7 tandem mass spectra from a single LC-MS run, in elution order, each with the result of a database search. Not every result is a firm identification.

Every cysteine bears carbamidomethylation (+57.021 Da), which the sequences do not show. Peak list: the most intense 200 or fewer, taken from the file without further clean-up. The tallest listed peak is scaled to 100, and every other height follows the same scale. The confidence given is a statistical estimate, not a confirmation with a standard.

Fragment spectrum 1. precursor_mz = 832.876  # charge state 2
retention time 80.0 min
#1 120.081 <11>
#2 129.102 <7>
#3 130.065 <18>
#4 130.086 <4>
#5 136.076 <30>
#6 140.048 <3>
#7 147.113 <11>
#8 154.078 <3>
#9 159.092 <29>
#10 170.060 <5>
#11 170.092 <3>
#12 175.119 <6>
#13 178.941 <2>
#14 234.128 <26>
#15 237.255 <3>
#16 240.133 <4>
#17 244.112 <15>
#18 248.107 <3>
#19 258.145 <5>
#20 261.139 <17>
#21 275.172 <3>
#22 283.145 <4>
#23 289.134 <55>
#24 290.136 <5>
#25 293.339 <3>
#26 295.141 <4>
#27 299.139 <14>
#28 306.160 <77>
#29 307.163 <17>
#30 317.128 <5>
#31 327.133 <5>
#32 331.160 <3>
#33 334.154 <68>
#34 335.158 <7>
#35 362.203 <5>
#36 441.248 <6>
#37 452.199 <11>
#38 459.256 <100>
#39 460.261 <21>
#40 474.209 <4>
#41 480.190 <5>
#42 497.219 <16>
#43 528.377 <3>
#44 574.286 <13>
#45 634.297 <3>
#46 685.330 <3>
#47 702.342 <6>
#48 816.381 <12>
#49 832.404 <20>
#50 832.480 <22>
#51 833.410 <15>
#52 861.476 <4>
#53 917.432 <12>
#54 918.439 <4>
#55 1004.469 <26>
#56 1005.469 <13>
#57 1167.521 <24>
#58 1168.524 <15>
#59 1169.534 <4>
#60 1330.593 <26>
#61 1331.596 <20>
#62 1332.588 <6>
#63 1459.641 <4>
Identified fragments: y1 +K at 147.113; y2 +Q at 275.172; y3 +S at 362.203; y4 +P at 459.256; y5 +D at 574.286; y6 +Q at 702.342; y7 +N at 816.381; y8 +T at 917.432; y9 +S at 1004.469; y10 +Y at 1167.521; y11 +Y at 1330.593; b2 +WF at 334.154; b3 +Y at 497.219; y1-H2O at 129.102; y1-NH3 at 130.086; y2-NH3 at 258.145; y4-H2O at 441.248; y12-H2O at 1459.641; a2 at 306.160; internal YY-CO at 299.139; internal YY at 327.133; immonium F at 120.081; immonium Y at 136.076; immonium W at 159.092; a2 M+1 at 307.163; b2 M+1 at 335.158; y4 M+1 at 460.261; y8 M+1 at 918.439; y9 M+1 at 1005.469; y10 M+1 at 1168.524; y10 M+2 at 1169.534; y11 M+1 at 1331.596; y11 M+2 at 1332.588
Peptide: WFYYSTNQDPSQK via the M+1 peak [99%]
Bonds covered: 11 of 12
Taxon: Nematostella vectensis
Precursor neutral mass: 1663.737 Da (M+1 peak)
Residues whose order the peaks leave open: W1-F2

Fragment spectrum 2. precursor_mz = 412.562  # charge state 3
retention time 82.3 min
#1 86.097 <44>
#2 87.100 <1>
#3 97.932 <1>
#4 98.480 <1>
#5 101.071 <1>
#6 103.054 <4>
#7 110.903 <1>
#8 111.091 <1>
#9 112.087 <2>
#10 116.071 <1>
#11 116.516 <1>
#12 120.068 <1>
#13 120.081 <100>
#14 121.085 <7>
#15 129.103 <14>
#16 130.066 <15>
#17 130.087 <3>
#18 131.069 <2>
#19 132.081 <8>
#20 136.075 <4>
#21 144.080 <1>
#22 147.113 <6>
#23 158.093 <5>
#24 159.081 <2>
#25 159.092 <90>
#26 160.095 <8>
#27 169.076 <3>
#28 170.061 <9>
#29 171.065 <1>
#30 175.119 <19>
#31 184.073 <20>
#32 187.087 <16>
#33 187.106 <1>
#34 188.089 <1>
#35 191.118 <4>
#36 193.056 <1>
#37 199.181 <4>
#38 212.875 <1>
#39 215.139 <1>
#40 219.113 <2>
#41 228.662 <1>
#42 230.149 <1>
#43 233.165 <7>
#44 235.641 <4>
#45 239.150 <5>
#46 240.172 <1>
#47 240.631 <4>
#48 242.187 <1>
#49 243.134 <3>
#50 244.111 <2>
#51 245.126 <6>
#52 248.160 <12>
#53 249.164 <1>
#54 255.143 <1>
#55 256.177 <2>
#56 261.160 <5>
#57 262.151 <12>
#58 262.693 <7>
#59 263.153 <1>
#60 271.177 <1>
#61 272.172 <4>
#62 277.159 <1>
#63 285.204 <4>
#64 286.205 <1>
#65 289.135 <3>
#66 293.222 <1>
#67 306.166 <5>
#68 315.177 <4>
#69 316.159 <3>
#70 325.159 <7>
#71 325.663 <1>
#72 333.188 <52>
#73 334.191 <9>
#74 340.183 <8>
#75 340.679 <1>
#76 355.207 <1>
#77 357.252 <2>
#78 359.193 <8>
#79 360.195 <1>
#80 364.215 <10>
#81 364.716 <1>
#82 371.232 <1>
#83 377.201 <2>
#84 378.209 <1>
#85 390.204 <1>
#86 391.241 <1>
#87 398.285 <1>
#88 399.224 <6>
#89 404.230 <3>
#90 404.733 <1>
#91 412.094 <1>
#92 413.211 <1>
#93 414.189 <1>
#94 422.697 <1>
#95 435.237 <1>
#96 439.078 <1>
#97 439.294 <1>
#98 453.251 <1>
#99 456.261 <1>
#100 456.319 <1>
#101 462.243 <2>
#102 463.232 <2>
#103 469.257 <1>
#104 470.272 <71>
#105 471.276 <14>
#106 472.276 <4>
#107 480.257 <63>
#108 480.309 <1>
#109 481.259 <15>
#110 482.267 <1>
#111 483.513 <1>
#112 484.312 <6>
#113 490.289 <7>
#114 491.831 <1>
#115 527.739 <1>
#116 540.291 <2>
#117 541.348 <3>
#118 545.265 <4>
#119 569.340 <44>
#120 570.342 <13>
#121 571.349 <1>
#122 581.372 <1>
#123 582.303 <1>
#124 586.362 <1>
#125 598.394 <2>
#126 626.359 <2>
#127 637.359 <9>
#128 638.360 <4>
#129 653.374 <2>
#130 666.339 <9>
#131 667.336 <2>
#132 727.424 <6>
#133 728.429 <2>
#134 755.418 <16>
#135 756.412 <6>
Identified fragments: y1 +R at 175.119; y2 +S at 262.151; y3 +A at 333.188; y4 +F at 480.257; y4(2+) at 240.631; y5 +W at 666.339; b2 +VR at 256.177; b4 +VD at 470.272; b4(2+) at 235.641; b5 +V at 569.340; b6 +W at 755.418; b6(2+) at 378.209; y1-NH3 at 158.093; y2-NH3 at 245.126; y3-H2O at 315.177; y3-NH3 at 316.159; y4-H2O at 462.243; y4-NH3 at 463.232; y5-NH3(2+) at 325.159; b2-NH3 at 239.150; b2-NH3(2+) at 120.081; a5 at 541.348; a6 at 727.424; internal FA-CO at 191.118; internal FA at 219.113; immonium R-NH3 at 112.087; immonium W at 159.092; immonium W M+1 at 160.095; y2 M+1 at 263.153; y5-NH3(2+) M+1 at 325.663; y3 M+1 at 334.191; b4 M+1 at 471.276; b4 M+2 at 472.276; y4 M+1 at 481.259; y4 M+2 at 482.267; b5 M+1 at 570.342; b5 M+2 at 571.349; y5 M+1 at 667.336; a6 M+1 at 728.429
Peptide: VRVDVWFASR via the M+1 peak [99%]
Bonds covered: 7 of 9
Taxon: Nematostella vectensis
Precursor neutral mass: 1234.664 Da (M+1 peak)
Residues whose order the peaks leave open: V1-R2, V3-D4

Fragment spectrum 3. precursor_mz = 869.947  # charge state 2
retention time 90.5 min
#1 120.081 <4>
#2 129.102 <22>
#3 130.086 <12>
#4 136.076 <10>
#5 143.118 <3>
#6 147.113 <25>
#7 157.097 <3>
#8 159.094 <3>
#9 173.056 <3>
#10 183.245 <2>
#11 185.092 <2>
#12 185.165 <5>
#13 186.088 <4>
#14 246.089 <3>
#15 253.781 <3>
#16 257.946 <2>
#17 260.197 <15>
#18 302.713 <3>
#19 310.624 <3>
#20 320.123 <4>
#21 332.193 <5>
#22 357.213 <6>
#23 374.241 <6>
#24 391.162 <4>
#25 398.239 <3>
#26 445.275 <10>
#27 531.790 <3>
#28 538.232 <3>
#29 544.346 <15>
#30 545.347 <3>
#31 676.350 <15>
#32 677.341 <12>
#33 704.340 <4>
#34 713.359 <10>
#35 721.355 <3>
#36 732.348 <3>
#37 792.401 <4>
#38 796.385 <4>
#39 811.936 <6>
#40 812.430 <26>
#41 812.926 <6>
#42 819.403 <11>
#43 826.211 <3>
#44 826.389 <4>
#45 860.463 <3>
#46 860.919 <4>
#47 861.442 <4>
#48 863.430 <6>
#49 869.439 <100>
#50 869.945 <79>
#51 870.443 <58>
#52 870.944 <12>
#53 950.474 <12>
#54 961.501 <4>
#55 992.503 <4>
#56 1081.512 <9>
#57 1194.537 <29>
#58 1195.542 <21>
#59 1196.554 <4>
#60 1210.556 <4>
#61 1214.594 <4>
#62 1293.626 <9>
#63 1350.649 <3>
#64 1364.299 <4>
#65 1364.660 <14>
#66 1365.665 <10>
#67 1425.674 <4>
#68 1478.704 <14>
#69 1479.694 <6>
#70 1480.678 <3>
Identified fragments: y1 +K at 147.113; y2 +L at 260.197; y3 +N at 374.241; y4 +A at 445.275; y5 +V at 544.346; y14(2+) at 811.936; b2 +DG at 173.056; b7 at 819.403; b10 +PYD at 1194.537; b11 +V at 1293.626; b12 +A at 1364.660; b13 +N at 1478.704; b14(2+) +L at 796.385; y1-H2O at 129.102; y1-NH3 at 130.086; y3-NH3 at 357.213; precursor-NH3(2+) at 860.919; internal GV at 157.097; internal AN at 186.088; internal VANL at 398.239; immonium Y at 136.076; y5 M+1 at 545.347; b10 M+1 at 1195.542; b10 M+2 at 1196.554; b12 M+1 at 1365.665
Peptide: DGVDYIRPYDVANLK via the M+1 peak [99%]
Bonds covered: 8 of 14
Taxon: Nematostella vectensis
Precursor neutral mass: 1737.879 Da (M+1 peak)
Residues whose order the peaks leave open: V3-R7, P8-D10

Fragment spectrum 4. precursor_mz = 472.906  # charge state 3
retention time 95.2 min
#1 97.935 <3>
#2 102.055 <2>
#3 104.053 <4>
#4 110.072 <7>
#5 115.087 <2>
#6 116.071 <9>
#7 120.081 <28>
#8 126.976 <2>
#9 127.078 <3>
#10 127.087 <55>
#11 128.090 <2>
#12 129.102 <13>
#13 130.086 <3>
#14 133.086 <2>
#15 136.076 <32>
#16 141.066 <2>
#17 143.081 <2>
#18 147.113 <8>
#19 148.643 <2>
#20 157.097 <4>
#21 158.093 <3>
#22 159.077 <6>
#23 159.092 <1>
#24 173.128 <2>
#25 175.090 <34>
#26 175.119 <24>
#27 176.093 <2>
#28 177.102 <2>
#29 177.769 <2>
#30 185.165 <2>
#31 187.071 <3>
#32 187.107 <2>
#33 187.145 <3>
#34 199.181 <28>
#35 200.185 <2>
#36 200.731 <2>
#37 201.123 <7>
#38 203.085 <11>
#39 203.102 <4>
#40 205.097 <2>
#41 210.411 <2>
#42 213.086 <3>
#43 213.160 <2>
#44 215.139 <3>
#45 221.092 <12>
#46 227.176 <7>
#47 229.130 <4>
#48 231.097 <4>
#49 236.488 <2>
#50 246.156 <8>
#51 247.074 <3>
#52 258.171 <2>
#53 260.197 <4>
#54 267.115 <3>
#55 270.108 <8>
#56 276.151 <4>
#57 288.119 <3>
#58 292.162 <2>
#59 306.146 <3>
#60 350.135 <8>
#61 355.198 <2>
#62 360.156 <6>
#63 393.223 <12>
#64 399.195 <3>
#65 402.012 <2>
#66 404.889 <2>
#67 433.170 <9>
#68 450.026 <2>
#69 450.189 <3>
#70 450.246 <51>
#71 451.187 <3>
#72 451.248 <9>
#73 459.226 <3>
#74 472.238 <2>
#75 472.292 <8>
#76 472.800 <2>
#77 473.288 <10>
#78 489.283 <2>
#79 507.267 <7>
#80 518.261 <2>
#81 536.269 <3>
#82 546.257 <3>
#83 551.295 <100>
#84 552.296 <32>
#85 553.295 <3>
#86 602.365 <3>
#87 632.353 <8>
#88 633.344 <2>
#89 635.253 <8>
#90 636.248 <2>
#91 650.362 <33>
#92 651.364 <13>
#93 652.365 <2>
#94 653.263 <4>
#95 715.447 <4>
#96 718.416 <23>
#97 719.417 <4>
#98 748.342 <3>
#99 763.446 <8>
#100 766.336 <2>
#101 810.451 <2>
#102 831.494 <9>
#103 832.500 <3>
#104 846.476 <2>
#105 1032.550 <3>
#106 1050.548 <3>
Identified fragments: y1 +R at 175.119; y2 +A at 246.156; y3 +F at 393.223; y4 +G at 450.246; y5 +T at 551.295; y5(2+) at 276.151; y6 +V at 650.362; y7 +L at 763.446; y10 +GET at 1050.548; b2 +AM at 203.085; b6 at 653.263; b7 +L at 766.336; y1-NH3 at 158.093; y2-NH3 at 229.130; y6-H2O at 632.353; y8-H2O at 846.476; y10-H2O at 1032.550; b6-H2O at 635.253; b7-H2O at 748.342; a2 at 175.090; internal TG-H2O at 141.066; internal TG at 159.077; internal VT-CO at 173.128; internal GF-CO at 177.102; internal LV-CO at 185.165; internal GE at 187.071; internal TL-CO at 187.145; internal VT at 201.123; internal ET-CO at 203.102; internal GF at 205.097; internal ET-H2O at 213.086; internal LV at 213.160; internal TL at 215.139; internal YG at 221.092; internal ET at 231.097; internal GET-H2O at 270.108; internal GET at 288.119; internal TGF at 306.146; internal YGE at 350.135; immonium E at 102.055; immonium M at 104.053; immonium F at 120.081; immonium Y at 136.076; a2 M+1 at 176.093; y4 M+1 at 451.248; y5 M+1 at 552.296; y5 M+2 at 553.295; y6 M+1 at 651.364; y6 M+2 at 652.365
Peptide: AMYGETLVTGFAR via the M+1 peak [99%]
Bonds covered: 9 of 12
Taxon: Nematostella vectensis
Precursor neutral mass: 1415.696 Da (M+1 peak)
Residues whose order the peaks leave open: A1-M2, G4-T6

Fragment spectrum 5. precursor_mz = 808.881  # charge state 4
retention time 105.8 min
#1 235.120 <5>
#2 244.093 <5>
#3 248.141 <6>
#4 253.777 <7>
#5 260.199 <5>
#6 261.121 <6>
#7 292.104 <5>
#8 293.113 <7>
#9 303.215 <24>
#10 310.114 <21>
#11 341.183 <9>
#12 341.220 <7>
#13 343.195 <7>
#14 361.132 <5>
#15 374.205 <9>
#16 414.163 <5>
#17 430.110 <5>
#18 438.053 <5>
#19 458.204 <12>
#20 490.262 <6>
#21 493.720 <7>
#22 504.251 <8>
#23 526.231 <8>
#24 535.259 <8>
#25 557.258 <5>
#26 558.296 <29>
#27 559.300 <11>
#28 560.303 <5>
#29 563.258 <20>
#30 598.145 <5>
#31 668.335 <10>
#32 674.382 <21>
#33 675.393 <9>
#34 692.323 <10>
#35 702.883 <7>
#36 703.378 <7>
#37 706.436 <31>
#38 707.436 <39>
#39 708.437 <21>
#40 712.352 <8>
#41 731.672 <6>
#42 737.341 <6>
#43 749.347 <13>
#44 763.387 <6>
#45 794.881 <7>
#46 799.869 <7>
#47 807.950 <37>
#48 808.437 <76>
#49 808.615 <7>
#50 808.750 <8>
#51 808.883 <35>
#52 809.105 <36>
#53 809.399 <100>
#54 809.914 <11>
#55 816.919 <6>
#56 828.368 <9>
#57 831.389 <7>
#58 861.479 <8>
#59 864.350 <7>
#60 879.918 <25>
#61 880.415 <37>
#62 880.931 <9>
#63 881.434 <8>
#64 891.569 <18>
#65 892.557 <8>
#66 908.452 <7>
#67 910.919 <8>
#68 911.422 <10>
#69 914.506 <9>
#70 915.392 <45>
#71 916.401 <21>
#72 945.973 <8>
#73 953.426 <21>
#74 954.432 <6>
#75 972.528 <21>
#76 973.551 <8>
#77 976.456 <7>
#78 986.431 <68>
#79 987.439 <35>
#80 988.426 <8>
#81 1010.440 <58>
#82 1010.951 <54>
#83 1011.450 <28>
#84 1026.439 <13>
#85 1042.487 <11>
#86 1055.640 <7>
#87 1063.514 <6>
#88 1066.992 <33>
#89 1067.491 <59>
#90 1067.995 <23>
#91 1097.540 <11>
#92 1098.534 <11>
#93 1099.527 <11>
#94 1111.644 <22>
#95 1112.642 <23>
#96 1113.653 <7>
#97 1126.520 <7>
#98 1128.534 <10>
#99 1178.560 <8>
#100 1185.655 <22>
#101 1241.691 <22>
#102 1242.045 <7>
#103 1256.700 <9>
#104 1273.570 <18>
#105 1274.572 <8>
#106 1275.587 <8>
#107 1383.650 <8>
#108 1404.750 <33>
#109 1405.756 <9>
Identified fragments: y2 +RK at 303.215; y5 +SYD at 668.335; y6 +C at 828.368; y7 +S at 915.392; y7(2+) at 458.204; y8 +A at 986.431; y8(2+) at 493.720; y9 +L at 1099.527; y12 +GNL at 1383.650; y14(2+) +MF at 831.389; y15(2+) +P at 879.918; y19(2+) at 1128.534; b3 +GHD at 310.114; b6 +GPV at 563.258; b7 +W at 749.347; b9 +QV at 976.456; b10 +S at 1063.514; b13(2+) +WSH at 737.341; b17(2+) at 953.426; b18(2+) +N at 1010.440; b19(2+) +L at 1066.992; b3-H2O at 292.104; b23-H2O(2+) at 1273.570; a6 at 535.259; internal NLL at 341.220; y15(2+) M+1 at 880.415; y7 M+1 at 916.401; y8 M+1 at 987.439; b18(2+) M+1 at 1010.951; b18(2+) M+2 at 1011.450; b19(2+) M+1 at 1067.491; b19(2+) M+2 at 1067.995
Peptide: GHDGPVWQVSWSHPMFGNLLASCSYDRK via the M+1 peak [99%]
Bonds covered: 16 of 27
Taxon: Nematostella vectensis
Precursor neutral mass: 3231.495 Da (M+1 peak)
Residues whose order the peaks leave open: G1-D3, G4-V6, Q8-V9, W11-H13, M15-F16, S24-D26, R27-K28

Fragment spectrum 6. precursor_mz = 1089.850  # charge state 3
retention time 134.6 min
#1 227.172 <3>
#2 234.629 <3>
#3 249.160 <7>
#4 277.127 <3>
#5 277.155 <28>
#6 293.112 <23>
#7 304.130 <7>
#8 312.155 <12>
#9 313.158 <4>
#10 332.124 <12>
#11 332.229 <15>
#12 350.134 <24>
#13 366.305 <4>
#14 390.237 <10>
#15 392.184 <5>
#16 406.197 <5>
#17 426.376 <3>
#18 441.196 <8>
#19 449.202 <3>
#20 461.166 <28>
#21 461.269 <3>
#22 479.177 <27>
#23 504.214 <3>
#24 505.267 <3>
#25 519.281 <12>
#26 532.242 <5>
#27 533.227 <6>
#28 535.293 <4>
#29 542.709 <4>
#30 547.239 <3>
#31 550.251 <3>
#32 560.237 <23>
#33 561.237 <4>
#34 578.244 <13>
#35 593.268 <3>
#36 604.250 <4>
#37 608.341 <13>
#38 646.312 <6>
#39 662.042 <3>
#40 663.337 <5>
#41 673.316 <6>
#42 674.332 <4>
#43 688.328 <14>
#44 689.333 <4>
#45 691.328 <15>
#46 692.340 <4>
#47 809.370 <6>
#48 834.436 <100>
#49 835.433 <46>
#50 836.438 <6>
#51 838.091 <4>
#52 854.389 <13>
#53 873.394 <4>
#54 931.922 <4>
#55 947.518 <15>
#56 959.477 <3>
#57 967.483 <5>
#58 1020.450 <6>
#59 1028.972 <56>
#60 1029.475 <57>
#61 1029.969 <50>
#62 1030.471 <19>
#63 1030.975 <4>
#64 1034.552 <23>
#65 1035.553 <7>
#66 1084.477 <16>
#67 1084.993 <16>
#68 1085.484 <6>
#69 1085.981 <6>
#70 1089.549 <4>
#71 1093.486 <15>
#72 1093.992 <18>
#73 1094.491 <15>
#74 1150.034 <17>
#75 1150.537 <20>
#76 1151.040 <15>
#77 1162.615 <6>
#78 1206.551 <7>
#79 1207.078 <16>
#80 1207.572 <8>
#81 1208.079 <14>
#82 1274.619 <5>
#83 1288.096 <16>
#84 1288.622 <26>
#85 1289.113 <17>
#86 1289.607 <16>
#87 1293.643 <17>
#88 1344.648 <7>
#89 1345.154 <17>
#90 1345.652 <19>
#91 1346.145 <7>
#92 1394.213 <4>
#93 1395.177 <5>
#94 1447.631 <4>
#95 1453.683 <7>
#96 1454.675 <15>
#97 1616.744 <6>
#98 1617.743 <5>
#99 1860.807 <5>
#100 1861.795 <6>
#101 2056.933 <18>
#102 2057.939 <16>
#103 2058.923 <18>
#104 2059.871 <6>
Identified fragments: y3 +GKK at 332.229; y4 +E at 461.269; y5 +F at 608.341; y7 +PE at 834.436; y8 +L at 947.518; y9 +S at 1034.552; y10 +Q at 1162.615; y11 +M at 1293.643; y12 +C at 1453.683; y13 +Y at 1616.744; y14(2+) +E at 873.394; y15 +D at 1860.807; y17 +PV at 2056.933; y17(2+) at 1028.972; y18(2+) +E at 1093.486; y19(2+) +I at 1150.034; y21(2+) +YL at 1288.096; y22(2+) +L at 1344.648; b3 +EGY at 350.134; b4 +E at 479.177; b5 +V at 578.244; b6 +L at 691.328; b7 +Y at 854.389; b8 +L at 967.483; y17-NH3(2+) at 1020.450; y18-H2O(2+) at 1084.477; b3-H2O at 332.124; b4-H2O at 461.166; b5-H2O at 560.237; b6-H2O at 673.316; a5 at 550.251; a6 at 663.337; internal LY-CO at 249.160; internal LY at 277.155; internal YE at 293.112; internal PVD at 312.155; internal LYL at 390.237; internal YEV at 392.184; internal EPVD at 441.196; internal GYEV at 449.202; internal YEVL at 505.267; internal YLIE at 519.281; internal PEFEGK at 688.328; internal PVD M+1 at 313.158; b5-H2O M+1 at 561.237; internal PEFEGK M+1 at 689.333; y7 M+1 at 835.433; y7 M+2 at 836.438; y17(2+) M+1 at 1029.475; y17(2+) M+2 at 1029.969; y17(2+) M+3 at 1030.471; y9 M+1 at 1035.553; y18(2+) M+1 at 1093.992; y18(2+) M+2 at 1094.491; y19(2+) M+1 at 1150.537; y19(2+) M+2 at 1151.040; y22(2+) M+1 at 1345.154; y22(2+) M+2 at 1345.652; y22(2+) M+3 at 1346.145; y12 M+1 at 1454.675; y13 M+1 at 1617.743; y15 M+1 at 1861.795; y17 M+1 at 2057.939
Peptide: EGYEVLYLIEPVDEYCMQSLPEFEGKK via the M+2 peak [99%]
Bonds covered: 20 of 26
Taxon: Nematostella vectensis
Precursor neutral mass: 3266.528 Da (M+2 peak)
Residues whose order the peaks leave open: E1-Y3, P11-V12, P21-E22, G25-K27

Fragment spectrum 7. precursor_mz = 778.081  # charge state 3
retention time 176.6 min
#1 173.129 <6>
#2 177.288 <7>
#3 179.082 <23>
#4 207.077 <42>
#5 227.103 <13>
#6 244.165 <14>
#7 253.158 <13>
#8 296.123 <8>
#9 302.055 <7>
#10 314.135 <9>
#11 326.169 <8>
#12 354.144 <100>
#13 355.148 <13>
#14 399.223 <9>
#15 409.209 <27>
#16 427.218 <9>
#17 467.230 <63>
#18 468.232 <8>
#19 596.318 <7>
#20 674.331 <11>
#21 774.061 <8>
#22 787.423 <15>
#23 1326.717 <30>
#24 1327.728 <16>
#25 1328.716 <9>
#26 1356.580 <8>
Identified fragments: y2 +PK at 244.165; y6 at 674.331; y7 +L at 787.423; y12 at 1326.717; b1 +[+43.0058]-Y at 207.077; b2 +F at 354.144; b3 +I at 467.230; a1 at 179.082; internal PE at 227.103; internal PES-H2O at 296.123; internal PES at 314.135; internal PLD at 326.169; internal LPES at 427.218; b2 M+1 at 355.148; b3 M+1 at 468.232; y12 M+1 at 1327.728
Peptide: [+43.0058]-YFILPESLPLDTLLVDDTPK [40%]
Precursor neutral mass: 2331.221 Da

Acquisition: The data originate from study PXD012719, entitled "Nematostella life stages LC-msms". Derived from Nematostella vectensis. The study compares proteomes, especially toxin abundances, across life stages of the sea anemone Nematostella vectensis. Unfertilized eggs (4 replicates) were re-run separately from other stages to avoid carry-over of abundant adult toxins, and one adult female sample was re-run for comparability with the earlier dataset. The sample was digested using trypsin. Mass spectrometer Q Exactive, fragmentation HCD.